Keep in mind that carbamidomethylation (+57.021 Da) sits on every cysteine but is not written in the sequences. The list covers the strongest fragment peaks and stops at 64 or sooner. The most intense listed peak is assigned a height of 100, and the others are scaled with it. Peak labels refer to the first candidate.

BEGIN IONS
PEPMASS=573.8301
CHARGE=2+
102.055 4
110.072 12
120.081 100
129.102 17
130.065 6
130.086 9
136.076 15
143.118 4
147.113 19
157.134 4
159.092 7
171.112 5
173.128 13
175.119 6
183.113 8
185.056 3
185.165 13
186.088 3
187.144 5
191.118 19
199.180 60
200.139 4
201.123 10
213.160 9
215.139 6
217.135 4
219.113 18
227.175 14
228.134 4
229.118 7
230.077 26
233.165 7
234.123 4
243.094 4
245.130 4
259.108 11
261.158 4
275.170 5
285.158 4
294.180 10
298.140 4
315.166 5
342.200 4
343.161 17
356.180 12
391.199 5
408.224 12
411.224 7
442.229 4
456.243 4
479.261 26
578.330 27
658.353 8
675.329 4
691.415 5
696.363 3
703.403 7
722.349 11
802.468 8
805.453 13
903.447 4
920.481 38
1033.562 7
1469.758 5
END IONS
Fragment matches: 120.081: Imm-F, 129.102: y1-H2O, 130.086: y1-NH3, 143.118: int. VA-CO, 147.113: y1, 171.112: int. VA, 185.165: int. IV-CO, 186.088: int. AN, 199.180: a2, 200.139: int. NI-CO, 201.123: int. LD-CO, 213.160: int. IV, 227.175: b2, 228.134: int. NI, 229.118: int. LD, 230.077: int. DN, 294.180: y2, 342.200: b3, 343.161: int. LDN, 391.199: y3-NH3, 408.224: y3, 442.229: int. DNIV, 456.243: b4, 479.261: y4, 578.330: y5, 691.415: y6, 805.453: y7, 903.447: y8-NH3, 920.481: y8, 1033.562: y9
Assignment: LLDNIVANFK
Assignment confidence: 99%
Chemical formula: C53H87N13O15
Calculated monoisotopic mass: 1145.6445 Da
Precursor mass error: +1.0 ppm
Share of listed intensity explained: 66%
Protein match: Plasma retinol-binding protein II (rbp4, Q9PT95)
Protein's organism: Danio rerio
Order taken from the database: none

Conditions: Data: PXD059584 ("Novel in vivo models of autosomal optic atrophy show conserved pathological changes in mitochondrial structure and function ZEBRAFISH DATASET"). The sample was prepared from Danio rerio. Proteolysis was carried out with trypsin. MS used: Q Exactive. Fragment peaks have been charge-reduced to 1+ wherever their charge could be determined.